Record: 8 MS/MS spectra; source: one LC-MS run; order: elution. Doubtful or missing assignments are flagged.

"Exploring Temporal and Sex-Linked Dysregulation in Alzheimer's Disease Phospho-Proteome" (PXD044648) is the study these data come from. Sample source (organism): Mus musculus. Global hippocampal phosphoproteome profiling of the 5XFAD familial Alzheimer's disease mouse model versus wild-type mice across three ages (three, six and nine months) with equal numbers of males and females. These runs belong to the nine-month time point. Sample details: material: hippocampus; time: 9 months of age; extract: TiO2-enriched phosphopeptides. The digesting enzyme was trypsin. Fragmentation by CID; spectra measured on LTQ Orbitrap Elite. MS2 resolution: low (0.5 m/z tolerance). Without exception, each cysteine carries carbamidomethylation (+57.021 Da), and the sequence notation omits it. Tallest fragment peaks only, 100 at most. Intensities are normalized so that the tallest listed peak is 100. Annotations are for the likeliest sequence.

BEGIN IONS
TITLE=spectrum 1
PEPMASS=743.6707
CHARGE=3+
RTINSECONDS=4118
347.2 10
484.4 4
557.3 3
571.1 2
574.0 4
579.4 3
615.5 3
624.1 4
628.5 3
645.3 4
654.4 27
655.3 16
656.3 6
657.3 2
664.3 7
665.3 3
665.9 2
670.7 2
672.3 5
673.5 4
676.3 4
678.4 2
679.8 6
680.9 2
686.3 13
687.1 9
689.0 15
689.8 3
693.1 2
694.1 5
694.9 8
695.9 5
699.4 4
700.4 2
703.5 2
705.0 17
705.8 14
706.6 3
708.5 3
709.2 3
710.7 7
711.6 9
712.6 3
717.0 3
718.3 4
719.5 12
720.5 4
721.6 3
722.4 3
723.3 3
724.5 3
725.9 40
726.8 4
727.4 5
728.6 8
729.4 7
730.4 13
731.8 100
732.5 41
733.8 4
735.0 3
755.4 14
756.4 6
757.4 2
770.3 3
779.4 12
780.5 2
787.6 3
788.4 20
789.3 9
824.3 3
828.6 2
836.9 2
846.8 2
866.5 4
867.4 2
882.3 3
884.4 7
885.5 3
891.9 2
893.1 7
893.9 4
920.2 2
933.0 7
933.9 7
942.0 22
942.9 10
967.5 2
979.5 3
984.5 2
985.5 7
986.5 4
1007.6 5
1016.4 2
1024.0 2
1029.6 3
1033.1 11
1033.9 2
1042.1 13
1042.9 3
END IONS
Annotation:
- 347.2: y(3) +SIK
- 557.3: y(5) +PI
- 654.4: y(6) +P
- 755.4: y(7) +T
- 884.4: y(8) +E
- 824.3: b(8)
- 788.4: b(15)++
- 942.0: b(18)++ +PPI
- 689.0: b(14)-H3PO4++
- 779.4: b(15)-H2O++
- 1033.1: b(20)-H2O++
- 1042.1: b(20)++ or y(20)-H2O++
- 756.4: y(7) 13C
Interpretation: KAGS[Phospho]DGDIMDSSTETPPISIK
How sure: 0.80
Next best: KAGSDGDIMDS[Phospho]STETPPISIK, probability 0.15

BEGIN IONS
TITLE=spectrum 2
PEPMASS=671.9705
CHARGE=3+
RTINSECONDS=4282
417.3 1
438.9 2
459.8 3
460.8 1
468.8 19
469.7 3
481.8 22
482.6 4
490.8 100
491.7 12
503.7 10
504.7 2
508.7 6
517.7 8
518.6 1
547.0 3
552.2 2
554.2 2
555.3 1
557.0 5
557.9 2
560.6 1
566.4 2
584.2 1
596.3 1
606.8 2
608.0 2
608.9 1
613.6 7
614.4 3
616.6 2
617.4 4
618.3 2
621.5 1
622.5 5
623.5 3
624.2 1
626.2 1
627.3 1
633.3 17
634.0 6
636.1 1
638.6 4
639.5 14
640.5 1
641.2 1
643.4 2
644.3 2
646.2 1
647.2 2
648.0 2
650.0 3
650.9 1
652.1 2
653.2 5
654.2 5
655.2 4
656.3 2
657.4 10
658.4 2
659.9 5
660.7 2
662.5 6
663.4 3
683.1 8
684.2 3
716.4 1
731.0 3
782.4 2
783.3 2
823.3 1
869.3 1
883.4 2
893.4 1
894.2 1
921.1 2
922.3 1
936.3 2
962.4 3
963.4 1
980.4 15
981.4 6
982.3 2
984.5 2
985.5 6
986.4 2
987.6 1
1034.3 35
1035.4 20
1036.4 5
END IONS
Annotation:
- 683.1: y(5)
- 782.4: y(6) +V
- 980.4: y(8) +PT
- 490.8: y(8)++
- 921.1: b(7)
- 1034.3: b(8) +I
- 481.8: y(8)-H2O++
- 468.8: b(8)-H3PO4++
- 617.4: b(11)-H3PO4++
- 657.4: b(11)-H2O++
- 639.5: precursor-H3PO4+++
- 684.2: y(5) 13C
- 981.4: y(8) 13C
- 1035.4: b(8) 13C
Interpretation: GTFRES[Phospho]YIPTVEDTYR
How sure: 0.75
Next best: GT[Phospho]FRESYIPTVEDTYR, probability 0.20

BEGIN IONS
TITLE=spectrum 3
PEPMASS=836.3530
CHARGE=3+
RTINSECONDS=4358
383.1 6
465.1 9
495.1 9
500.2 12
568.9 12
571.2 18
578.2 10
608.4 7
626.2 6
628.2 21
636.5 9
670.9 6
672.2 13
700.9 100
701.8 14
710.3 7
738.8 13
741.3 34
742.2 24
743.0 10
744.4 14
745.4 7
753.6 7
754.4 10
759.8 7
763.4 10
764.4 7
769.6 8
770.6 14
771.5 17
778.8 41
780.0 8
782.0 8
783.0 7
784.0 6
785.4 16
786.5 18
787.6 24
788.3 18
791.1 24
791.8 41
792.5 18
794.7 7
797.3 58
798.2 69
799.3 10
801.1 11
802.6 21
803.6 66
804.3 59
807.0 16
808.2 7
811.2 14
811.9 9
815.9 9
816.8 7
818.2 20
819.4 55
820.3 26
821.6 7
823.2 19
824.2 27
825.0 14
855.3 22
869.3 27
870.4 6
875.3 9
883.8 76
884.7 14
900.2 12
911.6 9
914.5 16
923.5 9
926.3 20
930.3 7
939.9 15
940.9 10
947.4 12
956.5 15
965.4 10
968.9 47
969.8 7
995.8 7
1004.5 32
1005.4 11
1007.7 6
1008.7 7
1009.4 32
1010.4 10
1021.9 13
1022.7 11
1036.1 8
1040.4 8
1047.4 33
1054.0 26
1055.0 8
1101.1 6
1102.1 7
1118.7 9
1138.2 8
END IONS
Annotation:
- 465.1: y(4)
- 578.2: y(5) +L
- 823.2: y(8) +SSA
- 700.9: y(13)++
- 791.1: y(14)++ +T[Phospho]
- 819.4: y(15)++ +G
- 855.3: y(16)++ +A
- 883.8: y(17)++ +G
- 968.9: y(19)++ +GL
- 1004.5: y(20)++ +A
- 1054.0: y(21)++ +V
- 1118.7: y(22)++ +E
- 500.2: b(5)
- 571.2: b(6) +A
- 628.2: b(7) +G
- 741.3: b(8) +L
- 798.2: b(9) +G
- 869.3: b(10) +A
- 926.3: b(11) +G
- 965.4: b(20)++
- 1021.9: b(21)++ +L
- 1102.1: b(22)++ +C
- 383.1: b(4)-H2O
- 1009.4: b(12)-H3PO4
- 803.6: precursor-H3PO4+++
- 799.3: b(9) 13C
- 870.4: b(10) 13C
- 1010.4: b(12)-H3PO4 13C
Interpretation: [Acetyl]-AASEVAGLGAGT[Phospho]PS[Phospho]PSESSALCASK
How sure: 0.55
Next best: [Acetyl]-AASEVAGLGAGT[Phospho]PSPSESS[Phospho]ALCASK, probability 0.15; [Acetyl]-AASEVAGLGAGT[Phospho]PSPS[Phospho]ESSALCASK, probability 0.05; [Acetyl]-AASEVAGLGAGTPS[Phospho]PSESS[Phospho]ALCASK, probability 0.05

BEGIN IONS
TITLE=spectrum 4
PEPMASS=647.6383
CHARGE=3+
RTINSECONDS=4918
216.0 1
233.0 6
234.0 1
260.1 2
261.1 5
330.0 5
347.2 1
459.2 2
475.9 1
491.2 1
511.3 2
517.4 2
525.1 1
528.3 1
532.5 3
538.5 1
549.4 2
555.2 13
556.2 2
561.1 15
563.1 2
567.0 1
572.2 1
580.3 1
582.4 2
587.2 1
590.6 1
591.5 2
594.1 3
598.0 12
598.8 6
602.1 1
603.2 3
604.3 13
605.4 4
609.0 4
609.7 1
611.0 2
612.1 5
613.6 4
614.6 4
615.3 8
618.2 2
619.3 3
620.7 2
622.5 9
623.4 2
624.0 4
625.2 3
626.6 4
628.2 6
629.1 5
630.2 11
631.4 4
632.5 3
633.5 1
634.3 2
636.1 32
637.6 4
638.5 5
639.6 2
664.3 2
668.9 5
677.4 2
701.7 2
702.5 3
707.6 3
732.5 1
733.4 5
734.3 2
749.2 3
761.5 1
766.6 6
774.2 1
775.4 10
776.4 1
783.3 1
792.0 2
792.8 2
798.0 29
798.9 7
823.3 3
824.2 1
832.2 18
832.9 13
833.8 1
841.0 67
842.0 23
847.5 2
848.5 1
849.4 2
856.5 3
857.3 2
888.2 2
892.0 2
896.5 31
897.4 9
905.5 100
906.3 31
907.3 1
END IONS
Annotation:
- 260.1: y(2) +QL
- 841.0: y(14)++
- 261.1: b(2) +FI
- 604.3: b(10)++
- 668.9: b(11)++ +E
- 733.4: b(12)++ +E
- 798.0: b(13)++ +E
- 905.5: b(15)++ +SQ
- 555.2: b(10)-H3PO4++
- 856.5: b(15)-H3PO4++
- 896.5: b(15)-H2O++
- 615.3: precursor-H3PO4+++
Interpretation: FIPGLNRS[Phospho]LEEEESQL
How sure: 0.99
Next best: none in contention
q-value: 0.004
Order not shown by the fragments: F1-I2, P3-E10

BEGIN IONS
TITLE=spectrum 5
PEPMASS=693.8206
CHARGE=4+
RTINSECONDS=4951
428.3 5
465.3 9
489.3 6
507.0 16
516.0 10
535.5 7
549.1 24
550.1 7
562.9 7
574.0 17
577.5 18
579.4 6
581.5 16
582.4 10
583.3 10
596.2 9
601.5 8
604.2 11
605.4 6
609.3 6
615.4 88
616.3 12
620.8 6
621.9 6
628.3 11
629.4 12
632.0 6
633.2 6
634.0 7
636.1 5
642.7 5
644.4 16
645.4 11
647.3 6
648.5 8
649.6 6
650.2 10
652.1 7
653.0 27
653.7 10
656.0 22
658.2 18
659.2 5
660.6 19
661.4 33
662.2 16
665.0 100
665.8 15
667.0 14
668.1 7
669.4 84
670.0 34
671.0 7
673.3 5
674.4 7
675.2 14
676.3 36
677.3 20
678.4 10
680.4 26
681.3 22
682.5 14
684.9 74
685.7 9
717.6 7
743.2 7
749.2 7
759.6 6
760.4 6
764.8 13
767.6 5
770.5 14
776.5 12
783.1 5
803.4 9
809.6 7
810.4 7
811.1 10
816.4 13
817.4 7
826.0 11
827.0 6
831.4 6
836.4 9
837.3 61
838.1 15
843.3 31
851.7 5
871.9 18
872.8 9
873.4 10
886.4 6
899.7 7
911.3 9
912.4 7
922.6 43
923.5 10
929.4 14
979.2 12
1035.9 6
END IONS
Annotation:
- 871.9: y(15)++
- 922.6: y(16)++ +T
- 615.4: y(16)+++
- 979.2: y(17)++ +L
- 816.4: b(7)
- 929.4: b(8) +L
- 676.3: b(12)++
- 843.3: y(14)++ or y(22)+++
- 669.4: precursor-H3PO4++++
- 817.4: b(7) 13C
Interpretation: NMTVEQLLTGS[Phospho]PTS[Phospho]PTVEPEKPTR
How sure: 0.60
Next best: NMTVEQLLTGS[Phospho]PT[Phospho]SPTVEPEKPTR, probability 0.15; NMTVEQLLT[Phospho]GS[Phospho]PTSPTVEPEKPTR, probability 0.05; NMTVEQLLT[Phospho]GSPTS[Phospho]PTVEPEKPTR, probability 0.05

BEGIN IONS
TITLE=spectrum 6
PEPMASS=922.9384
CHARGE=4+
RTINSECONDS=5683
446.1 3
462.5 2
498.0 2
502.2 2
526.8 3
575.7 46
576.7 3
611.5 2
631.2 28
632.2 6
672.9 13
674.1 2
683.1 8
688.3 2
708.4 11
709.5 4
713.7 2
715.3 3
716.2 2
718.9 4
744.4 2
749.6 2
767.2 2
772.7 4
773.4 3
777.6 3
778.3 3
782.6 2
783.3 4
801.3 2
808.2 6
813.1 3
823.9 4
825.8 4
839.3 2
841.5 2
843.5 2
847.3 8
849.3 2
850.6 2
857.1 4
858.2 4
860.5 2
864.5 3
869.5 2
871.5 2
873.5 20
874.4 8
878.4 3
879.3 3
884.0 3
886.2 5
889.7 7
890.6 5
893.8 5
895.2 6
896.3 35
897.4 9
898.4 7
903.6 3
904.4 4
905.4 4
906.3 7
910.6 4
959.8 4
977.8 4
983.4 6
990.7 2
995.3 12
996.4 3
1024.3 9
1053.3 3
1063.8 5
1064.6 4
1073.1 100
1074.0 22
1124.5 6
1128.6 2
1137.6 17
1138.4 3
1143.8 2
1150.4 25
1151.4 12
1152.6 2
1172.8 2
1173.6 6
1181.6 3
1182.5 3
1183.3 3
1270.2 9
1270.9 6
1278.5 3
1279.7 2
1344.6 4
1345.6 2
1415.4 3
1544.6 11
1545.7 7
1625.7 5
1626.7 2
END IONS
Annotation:
- 869.5: y(7)
- 1150.4: y(10) +PSP
- 575.7: y(10)++
- 1278.5: y(12) +GA
- 1073.1: y(21)++
- 1137.6: y(22)++ +E
- 688.3: b(7)
- 801.3: b(8) +L
- 1181.6: b(12)
- 1344.6: b(13) +Y
- 672.9: b(13)++
- 708.4: b(14)++ +A
- 1544.6: b(15) +E
- 1270.2: b(26)++
- 896.3: b(9)-H2O
- 1024.3: y(21)-H3PO4++ or y(20)++
- 897.4: b(9)-H2O 13C
- 1151.4: y(10) 13C
- 1279.7: y(12) 13C
- 1345.6: b(13) 13C
- 1545.7: b(15) 13C
Interpretation: EGSLGDELLPLGYAEPEPQEGASAGAPSPTLELAS[Phospho]R
How sure: 0.45
Next best: EGSLGDELLPLGYAEPEPQEGASAGAPS[Phospho]PTLELASR, probability 0.45

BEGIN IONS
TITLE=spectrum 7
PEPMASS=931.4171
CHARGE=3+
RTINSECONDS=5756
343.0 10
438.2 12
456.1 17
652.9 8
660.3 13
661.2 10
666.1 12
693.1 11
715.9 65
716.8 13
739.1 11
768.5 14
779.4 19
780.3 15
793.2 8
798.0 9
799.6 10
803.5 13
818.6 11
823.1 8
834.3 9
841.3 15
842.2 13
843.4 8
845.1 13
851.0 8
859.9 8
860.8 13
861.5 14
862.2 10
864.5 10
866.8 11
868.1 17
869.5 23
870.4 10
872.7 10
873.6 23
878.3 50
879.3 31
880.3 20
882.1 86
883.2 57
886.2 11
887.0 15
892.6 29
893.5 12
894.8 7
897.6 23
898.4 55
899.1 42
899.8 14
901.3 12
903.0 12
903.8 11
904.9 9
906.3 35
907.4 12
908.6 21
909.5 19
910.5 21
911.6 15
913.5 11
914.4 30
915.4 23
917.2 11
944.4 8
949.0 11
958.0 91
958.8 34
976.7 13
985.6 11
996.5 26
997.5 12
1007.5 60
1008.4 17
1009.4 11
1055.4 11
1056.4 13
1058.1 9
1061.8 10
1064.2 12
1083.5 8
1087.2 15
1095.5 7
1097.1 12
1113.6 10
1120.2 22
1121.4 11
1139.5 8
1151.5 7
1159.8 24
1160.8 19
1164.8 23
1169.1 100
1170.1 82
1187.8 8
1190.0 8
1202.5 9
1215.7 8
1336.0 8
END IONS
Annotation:
- 660.3: y(6)
- 841.3: y(7) +T[Phospho]
- 1055.4: y(9) +LT
- 1202.5: y(10) +F
- 958.0: y(16)++
- 1007.5: y(17)++ +V
- 1064.2: y(18)++ +L
- 1169.1: y(20)++ +PL
- 343.0: b(3) +ENV
- 456.1: b(4) +I
- 779.4: b(7) +PLL
- 878.3: b(8) +V
- 869.5: b(15)++
- 976.7: b(17)++ +LT
- 823.1: y(7)-H2O
- 899.1: precursor-H3PO4+++
- 879.3: b(8) 13C
Interpretation: ENVIPLLVTS[Phospho]NSDQFLTT[Phospho]PDGDEK
How sure: 0.45
Next best: ENVIPLLVTSNS[Phospho]DQFLTT[Phospho]PDGDEK, probability 0.20; ENVIPLLVT[Phospho]SNSDQFLTT[Phospho]PDGDEK, probability 0.20

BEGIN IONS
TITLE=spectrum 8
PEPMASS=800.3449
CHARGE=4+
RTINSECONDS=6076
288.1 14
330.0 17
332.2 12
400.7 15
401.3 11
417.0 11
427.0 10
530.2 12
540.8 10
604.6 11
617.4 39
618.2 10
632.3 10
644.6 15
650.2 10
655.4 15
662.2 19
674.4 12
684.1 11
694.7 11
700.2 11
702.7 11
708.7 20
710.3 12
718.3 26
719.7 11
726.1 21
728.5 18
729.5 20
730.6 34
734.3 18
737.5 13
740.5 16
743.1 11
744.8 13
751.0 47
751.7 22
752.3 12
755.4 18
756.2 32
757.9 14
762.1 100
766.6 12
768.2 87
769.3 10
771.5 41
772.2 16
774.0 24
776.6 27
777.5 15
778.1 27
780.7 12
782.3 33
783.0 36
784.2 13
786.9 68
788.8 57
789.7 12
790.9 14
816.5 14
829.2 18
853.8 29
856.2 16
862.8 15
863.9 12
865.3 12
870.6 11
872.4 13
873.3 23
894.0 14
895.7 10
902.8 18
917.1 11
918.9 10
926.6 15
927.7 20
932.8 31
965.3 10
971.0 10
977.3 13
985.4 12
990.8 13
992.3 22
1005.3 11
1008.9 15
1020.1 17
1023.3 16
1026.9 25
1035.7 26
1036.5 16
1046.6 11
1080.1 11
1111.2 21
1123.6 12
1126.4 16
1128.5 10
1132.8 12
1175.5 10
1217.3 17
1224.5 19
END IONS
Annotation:
- 288.1: y(2) +LR
- 401.3: y(3) +L
- 530.2: y(4) +E
- 617.4: y(5) +S
- 718.3: y(6) +T
- 865.3: y(7) +F
- 862.8: y(16)++
- 927.7: y(17)++ +E
- 756.2: b(6)
- 990.8: b(18)-H3PO4++
- 618.2: y(5) 13C
Interpretation: VYQTS[Phospho]PTDEDEEDDESSAAALFTSELLR
How sure: 0.60
Next best: VYQTSPTDEDEEDDES[Phospho]SAAALFTSELLR, probability 0.10; VYQT[Phospho]SPTDEDEEDDESSAAALFTSELLR, probability 0.10; VYQTSPT[Phospho]DEDEEDDESSAAALFTSELLR, probability 0.05